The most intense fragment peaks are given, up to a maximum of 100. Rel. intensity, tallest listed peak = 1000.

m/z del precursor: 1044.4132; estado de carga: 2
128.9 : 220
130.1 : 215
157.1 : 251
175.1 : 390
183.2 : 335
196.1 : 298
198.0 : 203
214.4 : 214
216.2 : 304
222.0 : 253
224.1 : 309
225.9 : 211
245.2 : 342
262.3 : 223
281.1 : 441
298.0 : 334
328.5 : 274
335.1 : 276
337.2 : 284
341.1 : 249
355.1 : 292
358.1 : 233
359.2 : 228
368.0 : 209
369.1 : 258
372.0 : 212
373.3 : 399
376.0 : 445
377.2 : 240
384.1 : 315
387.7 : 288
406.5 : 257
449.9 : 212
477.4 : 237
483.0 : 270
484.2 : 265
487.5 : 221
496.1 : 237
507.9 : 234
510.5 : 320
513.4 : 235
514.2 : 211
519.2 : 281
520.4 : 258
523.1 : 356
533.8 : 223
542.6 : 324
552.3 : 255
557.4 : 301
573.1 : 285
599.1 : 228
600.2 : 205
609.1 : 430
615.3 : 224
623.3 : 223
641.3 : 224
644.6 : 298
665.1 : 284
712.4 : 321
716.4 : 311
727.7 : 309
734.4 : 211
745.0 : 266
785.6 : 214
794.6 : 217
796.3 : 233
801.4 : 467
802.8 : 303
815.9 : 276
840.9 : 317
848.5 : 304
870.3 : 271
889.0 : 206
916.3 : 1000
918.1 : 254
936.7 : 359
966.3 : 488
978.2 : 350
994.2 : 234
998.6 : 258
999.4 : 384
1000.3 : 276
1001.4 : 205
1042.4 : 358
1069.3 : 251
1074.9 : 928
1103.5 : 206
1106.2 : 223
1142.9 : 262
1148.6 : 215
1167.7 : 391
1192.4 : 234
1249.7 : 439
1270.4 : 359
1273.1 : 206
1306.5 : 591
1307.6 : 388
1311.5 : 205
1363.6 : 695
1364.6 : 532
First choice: GSAGGS[+79.9663]PMGGGFEDMFFNSR
Match probability: 95%
Modifications: phosphorylation on S6
Molecular formula: C85H123N24O32PS2
Theoretical neutral mass: 2086.7914 Da
Error: +9.8 ppm
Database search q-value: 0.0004
Protein match: Protein HLJ1 (HLJ1, P48353)
Assignments:
mz,ion
916.3,y7
1363.6,y12
1306.5,y11
1364.6,y12 M+1
801.4,y6
376.0,y3
1249.7,y10
175.1,y1
1307.6,y11 M+1
936.7,y17++
523.1,y4
216.2,b3
157.1,y1-H2O
496.1,b7-H3PO4
1192.4,y9
358.1,y3-H2O
796.3,y14++
262.3,y2
198.0,b3-H2O

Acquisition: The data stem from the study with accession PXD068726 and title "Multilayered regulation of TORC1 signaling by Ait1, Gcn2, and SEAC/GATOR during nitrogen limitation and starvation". The sample analysed here came from Saccharomyces cerevisiae. For digestion, trypsin was used. MS instrument: Orbitrap Fusion Lumos. Low-resolution MS/MS; allow 0.5 m/z on fragment masses.